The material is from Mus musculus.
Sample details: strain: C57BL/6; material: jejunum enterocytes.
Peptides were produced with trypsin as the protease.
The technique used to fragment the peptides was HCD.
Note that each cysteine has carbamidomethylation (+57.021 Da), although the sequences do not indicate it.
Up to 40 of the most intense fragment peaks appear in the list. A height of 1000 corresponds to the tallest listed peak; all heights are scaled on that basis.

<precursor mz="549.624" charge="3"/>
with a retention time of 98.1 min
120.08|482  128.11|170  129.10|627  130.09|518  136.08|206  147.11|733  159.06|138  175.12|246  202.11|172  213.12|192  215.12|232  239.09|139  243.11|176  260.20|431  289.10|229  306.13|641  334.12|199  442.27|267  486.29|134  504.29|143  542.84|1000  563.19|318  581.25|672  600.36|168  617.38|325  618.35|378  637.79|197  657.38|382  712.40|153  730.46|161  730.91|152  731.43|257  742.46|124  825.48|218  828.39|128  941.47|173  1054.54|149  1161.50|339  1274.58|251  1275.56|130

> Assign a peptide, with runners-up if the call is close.
(+26)-CFNDLRAEELLLK
Confidence: highly likely, 90%

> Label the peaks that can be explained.
y(1)+ 147.11 | y(2)+ 260.20 | y(9)++ 542.84 | y(10)++ 600.36 | y(11)++ 657.38 | y(12)++ 730.91 | b(2)+ 334.12 | b(4)+ 563.19 | b(9)+ 1161.50 | b(9)++ 581.25 | b(10)+ 1274.58 | b(10)++ 637.79 | y(1)-H2O+ 129.10 | y(1)-NH3+ 130.09 | a(1)+ 159.06 | a(2)+ 306.13 | imm F 120.08

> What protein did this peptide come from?
Caspase-6 (Casp6, O08738), residues 70 to 82.

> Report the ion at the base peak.
Peak m/z 542.84 -> y(9)++: the last 9 residues (LRAEELLLK), charge 2+.

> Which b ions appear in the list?
b2, b4, b9 and b10.